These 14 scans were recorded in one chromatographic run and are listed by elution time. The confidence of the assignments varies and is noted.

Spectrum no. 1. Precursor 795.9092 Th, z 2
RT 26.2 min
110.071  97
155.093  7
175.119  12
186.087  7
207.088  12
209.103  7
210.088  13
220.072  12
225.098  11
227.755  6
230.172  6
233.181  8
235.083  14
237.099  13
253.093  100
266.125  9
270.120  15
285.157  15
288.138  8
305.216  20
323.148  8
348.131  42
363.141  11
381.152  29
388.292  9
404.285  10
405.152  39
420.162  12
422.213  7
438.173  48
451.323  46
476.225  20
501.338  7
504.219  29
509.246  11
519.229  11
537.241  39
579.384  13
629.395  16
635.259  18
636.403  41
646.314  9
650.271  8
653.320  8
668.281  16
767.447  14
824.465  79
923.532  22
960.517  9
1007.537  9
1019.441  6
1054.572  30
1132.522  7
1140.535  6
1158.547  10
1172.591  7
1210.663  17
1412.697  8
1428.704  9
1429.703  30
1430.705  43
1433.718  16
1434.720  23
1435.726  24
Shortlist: unknown

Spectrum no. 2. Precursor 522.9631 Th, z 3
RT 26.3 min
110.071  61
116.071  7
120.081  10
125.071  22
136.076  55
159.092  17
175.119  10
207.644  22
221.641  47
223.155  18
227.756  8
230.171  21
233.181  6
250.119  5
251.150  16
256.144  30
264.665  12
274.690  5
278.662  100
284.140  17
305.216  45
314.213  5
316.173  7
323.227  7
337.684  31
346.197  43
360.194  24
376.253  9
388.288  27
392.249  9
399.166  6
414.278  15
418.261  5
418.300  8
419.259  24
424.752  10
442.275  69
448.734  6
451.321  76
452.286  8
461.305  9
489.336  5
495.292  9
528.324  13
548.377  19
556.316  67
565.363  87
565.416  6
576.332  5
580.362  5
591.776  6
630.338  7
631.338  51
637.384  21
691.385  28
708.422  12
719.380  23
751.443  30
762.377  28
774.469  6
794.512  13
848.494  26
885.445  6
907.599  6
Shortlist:
#1 [TMTpro]-HNYPWNK[TMTpro] 0.99
Mods: a TMTpro tag on the N-terminus and a TMTpro tag on K7 | Formula: C61[13C]14H109N15[15N]4O17 | Protein: Protein FAM91A1 (FAM91A1, Q658Y4) | Location: 11-17 | Organism: Homo sapiens
Labelled peaks: 110.07 Imm-H | 136.08 Imm-Y | 159.09 Imm-W | 221.64 b1 2+ | 256.14 internal PW-CO | 278.66 b2 2+ | 284.14 internal PW | 305.22 cleaved tag | 360.19 b3 2+ | 414.28 a1 | 424.75 y4 2+ | 442.28 b1 | 451.32 y1 | 528.32 a2 | 556.32 b2 | 565.36 y2 | 691.39 a3 | 719.38 b3 | 751.44 y3 | 848.49 y4

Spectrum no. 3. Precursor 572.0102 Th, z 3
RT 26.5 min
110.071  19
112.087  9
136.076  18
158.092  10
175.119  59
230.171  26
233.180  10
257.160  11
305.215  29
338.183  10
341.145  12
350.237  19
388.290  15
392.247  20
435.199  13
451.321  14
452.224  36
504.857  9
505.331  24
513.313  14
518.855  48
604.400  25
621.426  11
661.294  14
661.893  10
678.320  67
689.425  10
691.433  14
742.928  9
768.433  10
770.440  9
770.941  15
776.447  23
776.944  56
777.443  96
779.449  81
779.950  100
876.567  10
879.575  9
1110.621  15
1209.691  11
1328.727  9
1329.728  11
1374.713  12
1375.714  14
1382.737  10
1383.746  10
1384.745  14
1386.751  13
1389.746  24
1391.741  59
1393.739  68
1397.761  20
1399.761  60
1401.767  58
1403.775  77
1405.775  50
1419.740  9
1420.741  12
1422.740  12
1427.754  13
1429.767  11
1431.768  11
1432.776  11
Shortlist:
#1 [TMTpro]-SLVK[TMTpro]PENYR 0.99
Mods: a TMTpro tag on the N-terminus and a TMTpro tag on K4 | Formula: C65[13C]14H130N16[15N]4O21 | Protein: von Hippel-Lindau disease tumor suppressor (VHL, P40337) | Location: 168-176 | Organism: Homo sapiens
Labelled peaks: 112.09 Imm-R-NH3 | 136.08 Imm-Y | 158.09 y1-NH3 | 175.12 y1 | 305.22 cleaved tag | 338.18 y2 | 341.15 internal PEN | 392.25 b1 | 435.20 y3-NH3 | 452.22 y3 | 505.33 b2 | 518.86 b4 2+ | 604.40 b3 | 661.29 y5-NH3 | 661.89 y8 2+ | 678.32 y5 | 1110.62 y6 | 1209.69 y7

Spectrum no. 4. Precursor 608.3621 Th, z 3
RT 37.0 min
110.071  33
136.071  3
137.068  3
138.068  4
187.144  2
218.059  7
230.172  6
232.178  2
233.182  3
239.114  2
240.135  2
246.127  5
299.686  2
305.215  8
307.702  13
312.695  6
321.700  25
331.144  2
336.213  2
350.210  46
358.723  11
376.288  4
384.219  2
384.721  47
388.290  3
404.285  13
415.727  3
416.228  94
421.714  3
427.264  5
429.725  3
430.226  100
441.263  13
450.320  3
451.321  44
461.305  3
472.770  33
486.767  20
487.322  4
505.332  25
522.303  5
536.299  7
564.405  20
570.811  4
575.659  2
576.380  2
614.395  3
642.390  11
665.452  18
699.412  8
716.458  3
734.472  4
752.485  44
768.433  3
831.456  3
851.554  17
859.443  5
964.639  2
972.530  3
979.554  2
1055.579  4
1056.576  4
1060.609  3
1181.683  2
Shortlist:
#1 [TMTpro]-VTHGC[Carbamidomethyl]IVSTIK[TMTpro] 0.99
Mods: a TMTpro tag on the N-terminus, carbamidomethylation on C5 and a TMTpro tag on K11 | Formula: C68[13C]14H141N17[15N]4O22S | Protein: Sarcolemmal membrane-associated protein (SLMAP, Q14BN4) | Location: 116-126 | Organism: Homo sapiens
Labelled peaks: 110.07 Imm-H | 218.06 internal GC[Carbamidomethyl] | 239.11 internal TH | 305.22 cleaved tag | 312.70 b3-H2O 2+ | 321.70 b3 2+ | 331.14 internal GC[Carbamidomethyl]I | 350.21 b4 2+ | 376.29 a1 | 404.29 b1 | 430.23 b5 2+ | 451.32 y1 | 486.77 b6 2+ | 487.32 b2-H2O | 505.33 b2 | 536.30 b7 2+ | 564.41 y2 | 570.81 b8-H2O 2+ | 614.40 a3 | 642.39 b3 | 665.45 y3 | 699.41 b4 | 734.47 y4-H2O | 752.49 y4 | 851.55 y5 | 859.44 b5 | 964.64 y6 | 972.53 b6 | 1181.68 y8

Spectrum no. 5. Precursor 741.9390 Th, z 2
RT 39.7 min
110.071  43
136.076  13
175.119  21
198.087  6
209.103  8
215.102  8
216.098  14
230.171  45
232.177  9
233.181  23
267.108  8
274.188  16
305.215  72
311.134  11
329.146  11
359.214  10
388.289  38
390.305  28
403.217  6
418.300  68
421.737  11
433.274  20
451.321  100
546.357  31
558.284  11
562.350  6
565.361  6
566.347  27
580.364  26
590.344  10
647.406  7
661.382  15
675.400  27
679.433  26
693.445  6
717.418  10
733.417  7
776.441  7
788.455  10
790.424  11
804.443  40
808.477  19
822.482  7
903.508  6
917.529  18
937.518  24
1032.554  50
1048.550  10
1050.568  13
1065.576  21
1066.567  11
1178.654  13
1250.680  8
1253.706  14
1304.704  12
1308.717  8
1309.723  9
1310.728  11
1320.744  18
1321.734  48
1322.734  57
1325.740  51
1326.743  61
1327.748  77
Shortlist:
#1 [TMTpro]-LQEELDK[TMTpro] 0.60
#2 [TMTpro]-LQEEIDK[TMTpro] 0.25
#3 [TMTpro]-IQEELDK[TMTpro] 0.15
The sequence fits with Ile and with Leu.
Labelled peaks, taking the likeliest candidate: 305.22 cleaved tag | 390.31 a1 | 418.30 b1 | 451.32 y1 | 546.36 b2 | 566.35 y2 | 647.41 a3 | 675.40 b3 | 679.43 y3 | 804.44 b4 | 808.48 y4 | 917.53 b5 | 937.52 y5 | 1032.55 b6 | 1048.55 y6-NH3 | 1065.58 y6

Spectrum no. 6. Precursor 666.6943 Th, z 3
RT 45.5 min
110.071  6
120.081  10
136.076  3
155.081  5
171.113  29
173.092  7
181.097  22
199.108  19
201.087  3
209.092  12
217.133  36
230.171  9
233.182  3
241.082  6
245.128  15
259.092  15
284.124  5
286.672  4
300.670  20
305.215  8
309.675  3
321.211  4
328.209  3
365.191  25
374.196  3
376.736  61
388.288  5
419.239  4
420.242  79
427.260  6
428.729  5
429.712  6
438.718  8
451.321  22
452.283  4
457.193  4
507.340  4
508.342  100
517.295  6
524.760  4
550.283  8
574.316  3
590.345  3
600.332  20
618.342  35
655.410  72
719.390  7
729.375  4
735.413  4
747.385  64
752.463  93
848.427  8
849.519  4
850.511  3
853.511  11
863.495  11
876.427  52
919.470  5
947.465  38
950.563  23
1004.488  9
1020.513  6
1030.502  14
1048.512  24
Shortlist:
#1 [TMTpro]-DPTEEATPTPFGK[TMTpro] 0.99
Mods: a TMTpro tag on the N-terminus and a TMTpro tag on K13 | Formula: C77[13C]14H142N16[15N]4O29 | Protein: Rab3 GTPase-activating protein non-catalytic subunit (RAB3GAP2, Q9H2M9) | Location: 1236-1248 | Organism: Homo sapiens
Labelled peaks: 120.08 Imm-F | 155.08 internal AT-H2O | 171.11 internal PT-CO | 173.09 internal AT | 181.10 internal PT-H2O | 199.11 internal PT | 201.09 internal EA | 217.13 internal PF-CO | 241.08 internal EE-H2O | 245.13 internal PF | 259.09 internal EE | 305.22 cleaved tag | 328.21 y3 2+ | 376.74 y4 2+ | 420.24 b1 | 427.26 y5 2+ | 451.32 y1 | 457.19 internal PTEE | 508.34 y2 | 517.30 b2 | 590.35 a3 | 600.33 b3-H2O | 618.34 b3 | 655.41 y3 | 719.39 a4 | 729.38 b4-H2O | 747.39 b4 | 752.46 y4 | 848.43 a5 | 853.51 y5 | 876.43 b5 | 919.47 a6 | 947.47 b6 | 950.56 y6 | 1020.51 a7 | 1030.50 b7-H2O | 1048.51 b7

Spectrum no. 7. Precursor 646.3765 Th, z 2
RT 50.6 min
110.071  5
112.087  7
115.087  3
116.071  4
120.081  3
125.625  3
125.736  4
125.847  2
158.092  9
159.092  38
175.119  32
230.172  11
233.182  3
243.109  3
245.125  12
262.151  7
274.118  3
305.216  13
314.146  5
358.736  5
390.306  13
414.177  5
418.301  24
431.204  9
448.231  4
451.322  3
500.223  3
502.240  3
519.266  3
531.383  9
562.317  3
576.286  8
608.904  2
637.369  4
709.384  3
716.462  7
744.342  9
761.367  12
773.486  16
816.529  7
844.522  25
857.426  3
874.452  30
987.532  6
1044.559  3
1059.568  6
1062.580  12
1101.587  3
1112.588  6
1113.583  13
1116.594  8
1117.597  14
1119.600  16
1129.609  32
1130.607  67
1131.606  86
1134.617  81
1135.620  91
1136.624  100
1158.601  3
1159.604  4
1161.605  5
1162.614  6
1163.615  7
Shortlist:
#1 [TMTpro]-ILNAGAWSR 0.99
Mods: a TMTpro tag on the N-terminus | Formula: C52[13C]7H95N15[15N]2O15 | Protein: Cullin-5 (CUL5, Q93034) | Location: 530-538 | Organism: Homo sapiens
Labelled peaks: 112.09 Imm-R-NH3 | 158.09 y1-NH3 | 159.09 Imm-W | 175.12 y1 | 243.11 internal NAG | 245.13 y2-NH3 | 262.15 y2 | 305.22 cleaved tag | 314.15 internal NAGA | 390.31 a1 | 418.30 b1 | 431.20 y3-NH3 | 448.23 y3 | 502.24 y4-NH3 | 519.27 y4 | 531.38 b2 | 576.29 y5 | 637.37 prec-H2O 2+ | 716.46 b4 | 744.34 y7-NH3 | 761.37 y7 | 773.49 b5 | 816.53 a6 | 844.52 b6 | 857.43 y8-NH3 | 874.45 y8

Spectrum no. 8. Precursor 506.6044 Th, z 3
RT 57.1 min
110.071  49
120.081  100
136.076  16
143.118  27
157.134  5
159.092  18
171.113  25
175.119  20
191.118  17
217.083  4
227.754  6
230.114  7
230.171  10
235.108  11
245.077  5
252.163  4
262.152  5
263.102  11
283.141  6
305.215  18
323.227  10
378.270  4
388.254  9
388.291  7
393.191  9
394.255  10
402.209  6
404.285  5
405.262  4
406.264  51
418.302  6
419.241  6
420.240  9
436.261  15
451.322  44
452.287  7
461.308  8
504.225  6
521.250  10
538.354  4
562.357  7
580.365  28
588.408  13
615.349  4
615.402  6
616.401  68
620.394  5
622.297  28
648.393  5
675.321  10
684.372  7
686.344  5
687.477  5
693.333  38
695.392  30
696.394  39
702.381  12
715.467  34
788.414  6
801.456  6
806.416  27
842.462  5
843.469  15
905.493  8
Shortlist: unassigned

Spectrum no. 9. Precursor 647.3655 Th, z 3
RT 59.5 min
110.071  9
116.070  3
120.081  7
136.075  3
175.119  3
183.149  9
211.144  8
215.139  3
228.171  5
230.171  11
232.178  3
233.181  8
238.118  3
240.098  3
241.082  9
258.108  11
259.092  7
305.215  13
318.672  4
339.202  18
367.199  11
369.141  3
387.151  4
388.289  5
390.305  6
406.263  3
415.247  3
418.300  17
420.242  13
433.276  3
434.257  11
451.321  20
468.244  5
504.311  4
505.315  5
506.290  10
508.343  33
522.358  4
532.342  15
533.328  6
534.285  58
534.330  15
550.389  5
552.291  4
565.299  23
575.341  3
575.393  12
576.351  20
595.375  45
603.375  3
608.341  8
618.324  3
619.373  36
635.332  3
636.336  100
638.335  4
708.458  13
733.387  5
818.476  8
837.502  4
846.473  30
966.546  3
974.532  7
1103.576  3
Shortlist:
#1 [TMTpro]-EMAPLQEELSGK[TMTpro] 0.90
Mods: a TMTpro tag on the N-terminus and a TMTpro tag on K12 | Formula: C72[13C]14H144N16[15N]4O27S | Protein: FYVE and coiled-coil domain-containing protein 1 (FYCO1, Q9BQS8) | Location: 451-462 | Organism: Homo sapiens
Labelled peaks: 183.15 internal PL-CO | 211.14 internal PL | 240.10 internal QE-H2O | 241.08 internal EE-H2O | 258.11 internal QE | 259.09 internal EE | 305.22 cleaved tag | 339.20 internal PLQ | 369.14 internal QEE-H2O | 387.15 internal QEE | 406.26 a1 | 434.26 b1 | 451.32 y1 | 468.24 internal PLQE | 508.34 y2 | 565.30 b2 | 595.38 y3 | 608.34 a3 | 618.32 b3-H2O | 636.34 b3 | 708.46 y4 | 733.39 b4 | 818.48 a5 | 837.50 y5 | 846.47 b5 | 966.55 y6 | 974.53 b6 | 1103.58 b7

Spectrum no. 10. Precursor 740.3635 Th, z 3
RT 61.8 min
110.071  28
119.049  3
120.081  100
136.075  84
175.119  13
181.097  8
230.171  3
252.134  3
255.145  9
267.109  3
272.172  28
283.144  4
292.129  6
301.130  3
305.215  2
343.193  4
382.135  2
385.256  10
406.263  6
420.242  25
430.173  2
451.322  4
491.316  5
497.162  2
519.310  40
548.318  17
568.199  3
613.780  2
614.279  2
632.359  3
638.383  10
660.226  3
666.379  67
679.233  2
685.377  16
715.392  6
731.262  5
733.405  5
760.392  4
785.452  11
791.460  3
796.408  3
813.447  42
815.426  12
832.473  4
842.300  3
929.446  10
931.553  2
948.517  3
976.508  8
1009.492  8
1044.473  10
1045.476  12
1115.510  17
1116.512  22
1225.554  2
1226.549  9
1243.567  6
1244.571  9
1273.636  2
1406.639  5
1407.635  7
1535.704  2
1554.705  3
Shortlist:
#1 [TMTpro]-DVFFYQADDEHYIPR 0.99
Mods: a TMTpro tag on the N-terminus | Formula: C97[13C]7H144N22[15N]2O30
Labelled peaks: 110.07 Imm-H | 120.08 Imm-F | 136.08 Imm-Y | 175.12 y1 | 255.15 y2-NH3 | 267.11 internal EH | 272.17 y2 | 292.13 internal YQ | 301.13 internal HY | 305.22 cleaved tag | 343.19 y5 2+ | 382.14 internal DEH | 385.26 y3 | 420.24 b1 | 430.17 internal EHY | 491.32 a2 | 497.16 internal DDEH | 519.31 b2 | 548.32 y4 | 613.78 y10-NH3 2+ | 614.28 y10-NH3 2+ isotope | 638.38 a3 | 666.38 b3 | 685.38 y5 | 785.45 a4 | 796.41 y6-H2O | 813.45 b4 | 929.45 y7 | 948.52 a5 | 976.51 b5 | 1044.47 y8 | 1045.48 y8 isotope | 1115.51 y9 | 1116.51 y9 isotope | 1225.55 y10-H2O | 1226.55 y10-NH3 | 1243.57 y10 | 1244.57 y10 isotope | 1406.64 y11 | 1407.64 y11 isotope

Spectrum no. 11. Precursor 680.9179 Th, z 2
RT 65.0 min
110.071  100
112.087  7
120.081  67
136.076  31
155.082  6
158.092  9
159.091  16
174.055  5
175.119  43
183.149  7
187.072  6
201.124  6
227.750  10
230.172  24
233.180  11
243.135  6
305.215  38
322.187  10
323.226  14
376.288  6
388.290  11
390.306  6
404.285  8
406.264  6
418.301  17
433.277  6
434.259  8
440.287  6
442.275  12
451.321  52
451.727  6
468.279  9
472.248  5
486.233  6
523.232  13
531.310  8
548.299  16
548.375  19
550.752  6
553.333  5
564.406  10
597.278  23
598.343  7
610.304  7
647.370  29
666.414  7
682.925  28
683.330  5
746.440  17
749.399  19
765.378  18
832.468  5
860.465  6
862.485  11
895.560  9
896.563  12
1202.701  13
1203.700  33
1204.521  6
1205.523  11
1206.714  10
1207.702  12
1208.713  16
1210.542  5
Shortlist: no peptide assigned

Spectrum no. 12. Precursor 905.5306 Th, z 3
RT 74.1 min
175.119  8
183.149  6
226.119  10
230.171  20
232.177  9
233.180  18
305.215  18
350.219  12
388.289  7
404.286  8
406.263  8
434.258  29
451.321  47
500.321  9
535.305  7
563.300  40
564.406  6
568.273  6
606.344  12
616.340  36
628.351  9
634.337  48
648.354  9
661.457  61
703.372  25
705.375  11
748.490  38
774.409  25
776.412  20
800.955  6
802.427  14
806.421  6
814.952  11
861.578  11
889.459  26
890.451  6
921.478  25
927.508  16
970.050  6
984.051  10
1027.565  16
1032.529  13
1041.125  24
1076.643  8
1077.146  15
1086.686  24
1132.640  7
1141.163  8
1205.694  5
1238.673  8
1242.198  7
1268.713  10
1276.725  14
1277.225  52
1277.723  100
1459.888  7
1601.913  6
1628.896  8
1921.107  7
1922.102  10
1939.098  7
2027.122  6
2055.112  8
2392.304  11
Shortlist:
#1 [TMTpro]-EEAPASPLRPLYPQISPLK[TMTpro] 0.99
Mods: a TMTpro tag on the N-terminus and a TMTpro tag on K19 | Formula: C113[13C]14H206N26[15N]4O34 | Protein: Forkhead box protein K1 (FOXK1, P85037) | Location: 208-226 | Organism: Homo sapiens
Labelled peaks: 226.12 internal PQ | 305.22 cleaved tag | 406.26 a1 | 434.26 b1 | 451.32 y1 | 535.31 a2 | 563.30 b2 | 564.41 y2 | 606.34 a3 | 628.35 b9 2+ | 634.34 b3 | 661.46 y3 | 748.49 y4 | 802.43 b5 | 814.95 b12 2+ | 861.58 y5 | 889.46 b6 | 927.51 b14 2+ | 984.05 b15 2+ | 1027.57 b16 2+ | 1041.13 y16 2+ | 1076.64 y17 2+ | 1077.15 y17 2+ isotope | 1086.69 y7 | 1132.64 b18 2+ | 1141.16 y18 2+ | 1238.67 b9-NH3 | 1459.89 y10 | 1628.90 b12

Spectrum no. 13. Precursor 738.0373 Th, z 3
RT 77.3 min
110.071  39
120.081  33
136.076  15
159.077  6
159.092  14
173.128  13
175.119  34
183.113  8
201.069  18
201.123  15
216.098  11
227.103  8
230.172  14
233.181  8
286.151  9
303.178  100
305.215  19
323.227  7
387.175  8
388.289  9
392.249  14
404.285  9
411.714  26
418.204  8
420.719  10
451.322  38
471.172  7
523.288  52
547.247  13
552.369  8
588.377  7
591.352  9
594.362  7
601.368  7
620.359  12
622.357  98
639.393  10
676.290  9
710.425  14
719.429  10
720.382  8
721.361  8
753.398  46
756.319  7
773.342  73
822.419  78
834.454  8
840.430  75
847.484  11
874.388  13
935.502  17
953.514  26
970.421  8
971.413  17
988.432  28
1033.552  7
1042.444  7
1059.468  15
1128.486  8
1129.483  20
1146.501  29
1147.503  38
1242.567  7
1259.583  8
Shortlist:
#1 [TMTpro]-SMVMSLLSANTPEEDQR 0.99
Mods: a TMTpro tag on the N-terminus | Formula: C85[13C]7H155N23[15N]2O33S2 | Protein: Nonsense-mediated mRNA decay factor SMG9 (SMG9, Q9H0W8) | Location: 218-234 | Organism: Homo sapiens
Labelled peaks: 159.08 internal SA | 173.13 internal SL-CO | 175.12 y1 | 183.11 internal SL-H2O | 201.12 internal SL | 216.10 internal NT | 227.10 internal PE | 286.15 y2-NH3 | 303.18 y2 | 305.22 cleaved tag | 387.18 y6 2+ | 392.25 b1 | 418.20 y3 | 471.17 internal PEED | 523.29 b2 | 547.25 y4 | 594.36 a3 | 622.36 b3 | 676.29 y5 | 753.40 b4 | 756.32 y6-NH3 | 773.34 y6 | 822.42 b5-H2O | 840.43 b5 | 874.39 y7 | 935.50 b6-H2O | 953.51 b6 | 970.42 y8-H2O | 971.41 y8-NH3 | 988.43 y8 | 1042.44 y9-NH3 | 1059.47 y9 | 1128.49 y10-H2O | 1129.48 y10-NH3 | 1146.50 y10 | 1147.50 y10 isotope | 1242.57 y11-NH3 | 1259.58 y11

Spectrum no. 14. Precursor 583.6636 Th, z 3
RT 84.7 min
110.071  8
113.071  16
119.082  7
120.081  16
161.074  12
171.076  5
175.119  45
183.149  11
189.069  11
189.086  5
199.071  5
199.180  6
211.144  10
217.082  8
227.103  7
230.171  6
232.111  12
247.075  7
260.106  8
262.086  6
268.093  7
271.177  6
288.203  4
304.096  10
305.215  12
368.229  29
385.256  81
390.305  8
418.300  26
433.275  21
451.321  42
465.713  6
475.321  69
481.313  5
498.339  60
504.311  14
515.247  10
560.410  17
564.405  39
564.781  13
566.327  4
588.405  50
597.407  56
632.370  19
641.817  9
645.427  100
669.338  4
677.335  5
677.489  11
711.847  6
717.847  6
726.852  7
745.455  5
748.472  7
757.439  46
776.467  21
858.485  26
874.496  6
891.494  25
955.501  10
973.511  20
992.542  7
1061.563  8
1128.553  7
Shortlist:
#1 [TMTpro]-LGIGMDTC[Carbamidomethyl]VIPLR 0.99
Mods: a TMTpro tag on the N-terminus and carbamidomethylation on C8 | Formula: C70[13C]7H134N18[15N]2O21S2 | Protein: Selenide, water dikinase 1 (SEPHS1, P49903) | Location: 64-76 | Organism: Homo sapiens
Labelled peaks: 161.07 internal GM-CO | 175.12 y1 | 183.15 internal IP-CO | 189.07 internal GM | 189.09 internal DT-CO | 199.07 internal DT-H2O | 211.14 internal IP | 217.08 internal DT | 232.11 internal C[Carbamidomethyl]V-CO | 247.08 internal MD | 260.11 internal C[Carbamidomethyl]V | 262.09 internal TC[Carbamidomethyl] | 271.18 y2-NH3 | 288.20 y2 | 304.10 internal GMD | 305.22 cleaved tag | 368.23 y3-NH3 | 385.26 y3 | 390.31 a1 | 418.30 b1 | 475.32 b2 | 481.31 y4-NH3 | 498.34 y4 | 560.41 a3 | 588.41 b3 | 597.41 y5 | 645.43 b4 | 748.47 a5 | 757.44 y6 | 776.47 b5 | 858.49 y7 | 891.49 b6 | 955.50 y8-H2O | 973.51 y8 | 992.54 b7

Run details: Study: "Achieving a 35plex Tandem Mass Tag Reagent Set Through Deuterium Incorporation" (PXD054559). The sample was obtained from Homo sapiens. Cell lysis in 8 M urea/EPPS, reduction (TCEP), alkylation (iodoacetamide), chloroform-methanol precipitation, Lys-C/trypsin digestion, TMTpro/TMTproD labelling with bridge channel, pooling, Sep-Pak desalting; Orbitrap Exploris 480 / Eclipse LC-MS/MS. Conditions of this sample: material: cells. The digesting enzyme was trypsin. The data were collected using HCD fragmentation.